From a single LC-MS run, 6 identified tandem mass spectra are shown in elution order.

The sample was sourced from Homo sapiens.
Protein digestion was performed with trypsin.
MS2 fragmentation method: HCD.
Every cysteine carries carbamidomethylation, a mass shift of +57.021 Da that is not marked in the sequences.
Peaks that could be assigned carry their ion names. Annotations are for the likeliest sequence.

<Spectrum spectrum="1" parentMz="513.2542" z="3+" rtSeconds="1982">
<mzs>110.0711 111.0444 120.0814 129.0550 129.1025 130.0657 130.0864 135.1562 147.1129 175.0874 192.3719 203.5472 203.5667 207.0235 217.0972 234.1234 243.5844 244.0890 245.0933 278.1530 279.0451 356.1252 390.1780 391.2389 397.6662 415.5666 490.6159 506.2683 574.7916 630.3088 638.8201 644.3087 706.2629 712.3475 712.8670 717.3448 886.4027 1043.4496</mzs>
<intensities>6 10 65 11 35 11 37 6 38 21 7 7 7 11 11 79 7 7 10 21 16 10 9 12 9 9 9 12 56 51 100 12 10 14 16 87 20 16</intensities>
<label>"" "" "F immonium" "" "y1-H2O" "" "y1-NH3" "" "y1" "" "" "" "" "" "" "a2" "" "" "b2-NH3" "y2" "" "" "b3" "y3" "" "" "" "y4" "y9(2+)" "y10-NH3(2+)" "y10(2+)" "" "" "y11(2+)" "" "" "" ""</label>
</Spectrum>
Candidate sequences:
- NFQERTQQDLMK: 0.99

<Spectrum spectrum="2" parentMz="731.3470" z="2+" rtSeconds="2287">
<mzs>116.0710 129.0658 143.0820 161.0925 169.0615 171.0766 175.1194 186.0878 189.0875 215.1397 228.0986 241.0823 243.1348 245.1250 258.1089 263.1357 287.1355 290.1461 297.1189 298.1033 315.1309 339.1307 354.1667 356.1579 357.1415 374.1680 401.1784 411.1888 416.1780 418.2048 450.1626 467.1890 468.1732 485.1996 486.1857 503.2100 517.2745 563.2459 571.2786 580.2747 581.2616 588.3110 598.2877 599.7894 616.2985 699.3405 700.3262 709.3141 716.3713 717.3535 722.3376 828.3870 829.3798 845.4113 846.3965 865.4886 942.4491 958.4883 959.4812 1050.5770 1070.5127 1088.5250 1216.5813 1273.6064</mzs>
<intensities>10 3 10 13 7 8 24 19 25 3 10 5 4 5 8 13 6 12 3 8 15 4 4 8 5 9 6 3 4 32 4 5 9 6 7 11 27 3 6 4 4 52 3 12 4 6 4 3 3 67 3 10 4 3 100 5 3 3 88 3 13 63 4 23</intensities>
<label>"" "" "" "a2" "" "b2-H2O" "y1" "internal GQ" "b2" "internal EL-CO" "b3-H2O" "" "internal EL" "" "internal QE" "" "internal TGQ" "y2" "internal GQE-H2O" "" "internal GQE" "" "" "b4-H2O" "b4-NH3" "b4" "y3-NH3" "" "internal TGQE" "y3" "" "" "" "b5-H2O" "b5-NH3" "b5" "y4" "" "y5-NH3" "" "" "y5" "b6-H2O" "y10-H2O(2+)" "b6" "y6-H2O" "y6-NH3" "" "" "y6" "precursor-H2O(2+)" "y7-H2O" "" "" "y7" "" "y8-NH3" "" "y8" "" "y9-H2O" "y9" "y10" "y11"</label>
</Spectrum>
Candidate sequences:
- STGQELEEAVQN[Deamidated]R: 0.98

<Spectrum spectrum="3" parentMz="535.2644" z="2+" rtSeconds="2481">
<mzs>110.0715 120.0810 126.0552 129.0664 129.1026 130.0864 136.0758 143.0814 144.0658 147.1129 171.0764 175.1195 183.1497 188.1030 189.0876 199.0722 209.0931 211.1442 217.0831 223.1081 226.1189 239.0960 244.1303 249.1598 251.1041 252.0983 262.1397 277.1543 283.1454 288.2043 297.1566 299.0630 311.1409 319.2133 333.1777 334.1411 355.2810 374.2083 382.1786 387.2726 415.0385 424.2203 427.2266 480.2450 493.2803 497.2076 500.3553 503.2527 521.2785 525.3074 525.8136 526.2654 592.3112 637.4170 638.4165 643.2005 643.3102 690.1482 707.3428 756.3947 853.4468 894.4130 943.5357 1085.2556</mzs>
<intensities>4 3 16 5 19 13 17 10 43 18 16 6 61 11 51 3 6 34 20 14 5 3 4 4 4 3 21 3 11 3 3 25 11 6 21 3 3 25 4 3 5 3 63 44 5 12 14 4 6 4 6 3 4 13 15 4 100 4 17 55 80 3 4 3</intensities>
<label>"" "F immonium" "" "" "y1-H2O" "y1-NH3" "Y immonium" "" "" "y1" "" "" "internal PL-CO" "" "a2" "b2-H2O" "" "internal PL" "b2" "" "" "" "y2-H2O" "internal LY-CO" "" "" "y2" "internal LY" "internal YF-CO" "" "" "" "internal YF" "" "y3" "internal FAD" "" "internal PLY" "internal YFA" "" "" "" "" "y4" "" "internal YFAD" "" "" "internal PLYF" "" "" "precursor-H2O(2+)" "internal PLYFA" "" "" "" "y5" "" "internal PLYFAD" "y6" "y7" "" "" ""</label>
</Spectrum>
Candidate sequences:
- N[Deamidated]TPLYFADK: 0.99

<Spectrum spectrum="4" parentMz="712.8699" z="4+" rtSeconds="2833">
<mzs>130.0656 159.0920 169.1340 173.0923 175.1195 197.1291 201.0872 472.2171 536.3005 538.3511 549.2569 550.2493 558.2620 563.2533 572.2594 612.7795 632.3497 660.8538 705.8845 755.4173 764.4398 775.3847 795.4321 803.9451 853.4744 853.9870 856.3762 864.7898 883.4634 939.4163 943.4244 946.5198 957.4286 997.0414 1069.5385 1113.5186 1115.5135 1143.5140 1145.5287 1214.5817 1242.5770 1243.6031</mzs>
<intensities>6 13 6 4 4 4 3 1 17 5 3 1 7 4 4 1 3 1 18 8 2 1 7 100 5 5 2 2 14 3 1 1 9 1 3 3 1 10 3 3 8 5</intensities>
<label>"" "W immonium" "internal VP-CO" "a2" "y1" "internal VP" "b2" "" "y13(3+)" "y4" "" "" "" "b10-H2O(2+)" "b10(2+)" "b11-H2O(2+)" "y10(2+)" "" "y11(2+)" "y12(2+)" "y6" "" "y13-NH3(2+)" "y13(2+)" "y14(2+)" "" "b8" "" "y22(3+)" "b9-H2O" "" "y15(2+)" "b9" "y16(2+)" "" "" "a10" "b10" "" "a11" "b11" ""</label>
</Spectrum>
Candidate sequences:
- AEGPSREETWVPVFTQRNPEHLIR: 0.90

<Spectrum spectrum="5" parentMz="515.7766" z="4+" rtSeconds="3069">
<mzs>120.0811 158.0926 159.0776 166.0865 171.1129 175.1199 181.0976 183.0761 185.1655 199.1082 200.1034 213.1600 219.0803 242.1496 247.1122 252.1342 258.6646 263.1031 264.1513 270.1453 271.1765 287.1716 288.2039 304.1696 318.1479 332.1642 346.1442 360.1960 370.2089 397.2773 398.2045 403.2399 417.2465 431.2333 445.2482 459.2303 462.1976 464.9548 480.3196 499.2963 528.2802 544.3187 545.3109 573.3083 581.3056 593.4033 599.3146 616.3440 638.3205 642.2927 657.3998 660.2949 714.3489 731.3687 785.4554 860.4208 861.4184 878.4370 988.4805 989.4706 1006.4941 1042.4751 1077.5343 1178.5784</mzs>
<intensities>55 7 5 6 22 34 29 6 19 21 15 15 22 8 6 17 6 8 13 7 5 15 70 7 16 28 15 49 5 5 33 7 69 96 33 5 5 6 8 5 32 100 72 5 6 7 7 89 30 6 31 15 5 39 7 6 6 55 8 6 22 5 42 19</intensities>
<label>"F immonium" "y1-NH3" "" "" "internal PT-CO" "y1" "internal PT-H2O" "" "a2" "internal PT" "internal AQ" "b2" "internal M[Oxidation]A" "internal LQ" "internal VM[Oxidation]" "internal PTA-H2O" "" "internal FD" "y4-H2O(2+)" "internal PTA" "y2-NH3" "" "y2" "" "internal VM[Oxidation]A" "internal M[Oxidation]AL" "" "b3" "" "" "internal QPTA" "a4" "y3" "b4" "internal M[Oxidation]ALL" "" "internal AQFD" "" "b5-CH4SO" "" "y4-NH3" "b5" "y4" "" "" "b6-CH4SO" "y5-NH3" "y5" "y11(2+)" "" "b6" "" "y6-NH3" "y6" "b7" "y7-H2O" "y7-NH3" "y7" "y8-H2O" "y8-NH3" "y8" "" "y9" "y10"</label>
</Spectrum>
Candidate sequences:
- IVM[Oxidation]ALLQPTAQFDAQELR: 0.99

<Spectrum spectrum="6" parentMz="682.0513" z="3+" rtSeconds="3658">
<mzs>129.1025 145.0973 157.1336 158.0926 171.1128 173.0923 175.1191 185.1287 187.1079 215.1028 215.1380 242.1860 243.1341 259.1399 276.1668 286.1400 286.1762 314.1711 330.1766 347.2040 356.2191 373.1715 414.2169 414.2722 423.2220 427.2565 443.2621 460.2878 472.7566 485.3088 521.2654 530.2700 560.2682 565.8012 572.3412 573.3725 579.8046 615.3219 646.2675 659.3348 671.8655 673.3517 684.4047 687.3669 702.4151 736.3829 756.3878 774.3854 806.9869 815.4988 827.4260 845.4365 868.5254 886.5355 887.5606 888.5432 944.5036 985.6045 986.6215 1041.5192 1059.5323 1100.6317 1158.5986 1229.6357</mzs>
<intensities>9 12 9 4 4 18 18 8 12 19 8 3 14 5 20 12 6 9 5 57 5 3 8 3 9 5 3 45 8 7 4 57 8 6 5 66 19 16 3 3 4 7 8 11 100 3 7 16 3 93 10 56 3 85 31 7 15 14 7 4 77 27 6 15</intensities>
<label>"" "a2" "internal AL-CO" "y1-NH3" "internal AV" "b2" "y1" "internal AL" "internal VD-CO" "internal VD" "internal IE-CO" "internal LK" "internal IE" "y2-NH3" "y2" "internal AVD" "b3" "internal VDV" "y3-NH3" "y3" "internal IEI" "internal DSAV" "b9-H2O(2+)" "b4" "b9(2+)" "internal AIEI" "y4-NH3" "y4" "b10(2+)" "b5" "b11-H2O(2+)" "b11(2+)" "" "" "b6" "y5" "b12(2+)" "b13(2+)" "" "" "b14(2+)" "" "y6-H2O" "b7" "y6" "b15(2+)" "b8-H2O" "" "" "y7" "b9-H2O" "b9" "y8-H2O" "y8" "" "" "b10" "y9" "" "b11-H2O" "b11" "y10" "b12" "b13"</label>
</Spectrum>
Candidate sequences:
- TALKASDSAVDVAIEILATR: 0.99